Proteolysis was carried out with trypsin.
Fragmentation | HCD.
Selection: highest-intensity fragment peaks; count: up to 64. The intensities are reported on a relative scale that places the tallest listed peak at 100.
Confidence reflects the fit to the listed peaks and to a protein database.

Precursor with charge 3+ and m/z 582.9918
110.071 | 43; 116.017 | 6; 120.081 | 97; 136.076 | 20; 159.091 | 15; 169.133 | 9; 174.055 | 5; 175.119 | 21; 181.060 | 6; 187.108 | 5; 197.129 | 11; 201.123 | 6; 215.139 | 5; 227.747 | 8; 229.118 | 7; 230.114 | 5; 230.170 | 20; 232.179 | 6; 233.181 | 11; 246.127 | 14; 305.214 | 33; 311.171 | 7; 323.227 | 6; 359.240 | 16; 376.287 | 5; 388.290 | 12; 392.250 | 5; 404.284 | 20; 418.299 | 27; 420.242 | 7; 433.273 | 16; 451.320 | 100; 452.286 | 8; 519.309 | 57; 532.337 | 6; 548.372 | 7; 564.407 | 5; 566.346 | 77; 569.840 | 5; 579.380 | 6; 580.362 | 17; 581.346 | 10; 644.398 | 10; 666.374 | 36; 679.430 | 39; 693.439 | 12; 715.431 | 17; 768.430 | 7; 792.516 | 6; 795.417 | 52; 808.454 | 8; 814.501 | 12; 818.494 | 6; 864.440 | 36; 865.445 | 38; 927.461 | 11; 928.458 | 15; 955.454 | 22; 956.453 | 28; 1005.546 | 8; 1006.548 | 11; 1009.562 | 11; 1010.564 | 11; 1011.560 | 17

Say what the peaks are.
451.320 = y1, 120.081 = F immonium, 566.346 = y2, 519.309 = b2, 795.417 = b4, 679.430 = y3, 666.374 = b3, 305.214 = whole tag, 955.454 = b5, 404.284 = b1, 927.461 = a5, 229.118 = internal-LD, 792.516 = y4, 201.123 = internal-LD-CO, 376.287 = a1

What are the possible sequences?
(tmtpro)-VDFEC(cam)ILDK(tmtpro) 0.99

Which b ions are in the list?
b1, b2, b3, b4 and b5.

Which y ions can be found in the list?
y1, y2, y3 and y4.

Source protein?
FAST kinase domain-containing protein 1, mitochondrial (FASTKD1, Q53R41), residues 729 to 737.